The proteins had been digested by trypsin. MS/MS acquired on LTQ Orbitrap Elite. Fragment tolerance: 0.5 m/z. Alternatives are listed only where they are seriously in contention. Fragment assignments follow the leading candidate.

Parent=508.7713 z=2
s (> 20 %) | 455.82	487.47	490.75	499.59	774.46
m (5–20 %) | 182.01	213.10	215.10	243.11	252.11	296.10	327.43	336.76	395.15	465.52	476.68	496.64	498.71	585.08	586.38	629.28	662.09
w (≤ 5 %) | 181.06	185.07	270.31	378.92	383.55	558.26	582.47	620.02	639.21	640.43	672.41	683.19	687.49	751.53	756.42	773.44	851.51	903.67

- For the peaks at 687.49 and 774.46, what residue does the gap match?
  Subtraction gives 86.97, which matches the residue mass of serine (S) (87.03).

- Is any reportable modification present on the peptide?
  Yes, the peptide carries a heavy SILAC label on R8.

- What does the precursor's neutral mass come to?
  1015.528 Da, found by subtracting 1.00728 from the m/z and multiplying the difference by 2.

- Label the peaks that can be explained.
  181.06 = y1 | 215.10 = a2 | 243.11 = b2 | 499.59 = precursor-H2O 2+ | 586.38 = y4 | 687.49 = y5 | 756.42 = y6-H2O | 774.46 = y6 | 903.67 = y7

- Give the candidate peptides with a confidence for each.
  LESTYEIR[+6.0201], almost certain

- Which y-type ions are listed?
  y1, y4, y5, y6 and y7.

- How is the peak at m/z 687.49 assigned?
  At m/z 687.49: y5, corresponding to the last 5 residues (TYEIR), charge 1+.